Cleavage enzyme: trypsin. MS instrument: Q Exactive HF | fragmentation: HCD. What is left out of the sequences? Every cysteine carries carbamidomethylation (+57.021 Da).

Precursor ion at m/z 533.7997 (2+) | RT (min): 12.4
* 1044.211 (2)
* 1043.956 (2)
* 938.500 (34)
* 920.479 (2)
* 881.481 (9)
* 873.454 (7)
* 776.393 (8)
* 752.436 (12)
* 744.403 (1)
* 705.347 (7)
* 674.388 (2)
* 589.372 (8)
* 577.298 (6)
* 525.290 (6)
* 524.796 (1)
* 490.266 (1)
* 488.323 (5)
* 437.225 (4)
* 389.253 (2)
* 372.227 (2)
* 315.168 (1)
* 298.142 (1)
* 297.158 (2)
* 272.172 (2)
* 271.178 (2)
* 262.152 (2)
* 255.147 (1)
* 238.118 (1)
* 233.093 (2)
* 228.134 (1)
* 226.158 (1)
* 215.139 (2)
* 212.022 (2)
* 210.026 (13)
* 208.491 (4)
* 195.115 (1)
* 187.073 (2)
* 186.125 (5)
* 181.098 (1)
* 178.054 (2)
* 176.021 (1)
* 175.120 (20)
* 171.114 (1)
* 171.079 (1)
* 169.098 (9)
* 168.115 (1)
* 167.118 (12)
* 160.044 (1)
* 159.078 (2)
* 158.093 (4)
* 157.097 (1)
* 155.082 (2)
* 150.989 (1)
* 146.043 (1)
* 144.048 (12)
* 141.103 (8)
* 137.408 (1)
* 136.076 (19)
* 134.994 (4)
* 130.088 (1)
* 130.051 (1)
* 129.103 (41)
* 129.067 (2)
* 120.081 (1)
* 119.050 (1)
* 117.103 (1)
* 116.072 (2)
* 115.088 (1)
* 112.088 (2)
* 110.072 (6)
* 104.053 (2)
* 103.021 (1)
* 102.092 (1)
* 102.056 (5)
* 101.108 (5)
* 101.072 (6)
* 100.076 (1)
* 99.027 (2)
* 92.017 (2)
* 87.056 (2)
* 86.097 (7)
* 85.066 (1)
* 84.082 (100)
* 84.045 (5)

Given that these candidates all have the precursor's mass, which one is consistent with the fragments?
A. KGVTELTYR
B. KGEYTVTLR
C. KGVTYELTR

B, that is, KGEYTVTLR. The b and y ion matches total 4 for A, 9 for B and 5 for C.

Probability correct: 0.99
Matched peaks: y1 = 175.120 | y3 = 389.253 | y4 = 488.323 | y5 = 589.372 | y6 = 752.436 | y7 = 881.481 | y8 = 938.500 | b2 = 186.125 | b3 = 315.168 | y1-NH3 = 158.093 | y2-NH3 = 271.178 | y3-NH3 = 372.227 | b2-H2O = 168.115 | b2-NH3 = 169.098 | b3-H2O = 297.158 | b3-NH3 = 298.142 | a1 = 101.108 | precursor-H2O^2+ = 524.796 | precursor-NH3^2+ = 525.290 | E-H2O immonium = 84.045 | K-NH3 immonium = 84.082 | L/I immonium = 86.097 | E immonium = 102.056 | R-NH3 immonium = 112.088 | Y immonium = 136.076